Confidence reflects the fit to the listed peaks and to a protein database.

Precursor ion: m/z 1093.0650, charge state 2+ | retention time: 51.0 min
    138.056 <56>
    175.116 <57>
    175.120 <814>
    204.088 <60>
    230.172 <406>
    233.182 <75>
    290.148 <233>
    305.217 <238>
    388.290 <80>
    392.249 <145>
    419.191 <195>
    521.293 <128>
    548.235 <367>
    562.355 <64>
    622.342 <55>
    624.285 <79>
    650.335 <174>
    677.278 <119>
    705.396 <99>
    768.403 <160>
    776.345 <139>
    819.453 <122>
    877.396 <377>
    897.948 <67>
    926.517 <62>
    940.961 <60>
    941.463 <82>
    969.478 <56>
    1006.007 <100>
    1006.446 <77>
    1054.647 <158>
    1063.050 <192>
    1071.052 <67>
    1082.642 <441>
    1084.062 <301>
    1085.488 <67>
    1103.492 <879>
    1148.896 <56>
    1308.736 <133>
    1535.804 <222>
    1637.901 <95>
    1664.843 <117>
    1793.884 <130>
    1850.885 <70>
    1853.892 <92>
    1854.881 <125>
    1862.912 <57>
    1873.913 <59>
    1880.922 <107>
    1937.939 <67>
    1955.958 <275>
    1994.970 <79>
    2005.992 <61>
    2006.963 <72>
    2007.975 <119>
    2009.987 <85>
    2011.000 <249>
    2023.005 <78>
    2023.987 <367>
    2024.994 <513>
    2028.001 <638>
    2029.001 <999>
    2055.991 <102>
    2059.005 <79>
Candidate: [TMTpro]-SEEK[TMTpro]PETVEEEDR
Reliability: 99%
Also possible: -
Mods: a TMTpro tag on the N-terminus and a TMTpro tag on K4
Molecular formula: C79[13C]14H151N19[15N]4O36
Error: +5.1 ppm
Intensity explained: 54%
Cleavages seen: 12 of 12
Labelled peaks:
y9	1103.49
y1	175.12
b4	1082.64
y7	877.40
y4	548.24
parent-H2O++	1084.06
b12	2011.00
intact tag	305.22
y2	290.15
y10	1535.80
y3	419.19
b3	650.34
y10++	768.40
a4	1054.65
b1	392.25
y6	776.35
b6	1308.74
y12	1793.88
b2	521.29
b9++	819.45
y5	677.28
y11	1664.84
b12++	1006.01
b7++	705.40
b9	1637.90
y8	1006.45
y9-H2O	1085.49
int EK[TMTpro]	562.36
a3	622.34

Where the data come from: The sample material stems from Mus musculus. Sample conditions: run type: fraction series; material: hippocampus; fraction: 12. Peptides were generated by digestion with trypsin. Run on Orbitrap Exploris 480, fragmented with HCD.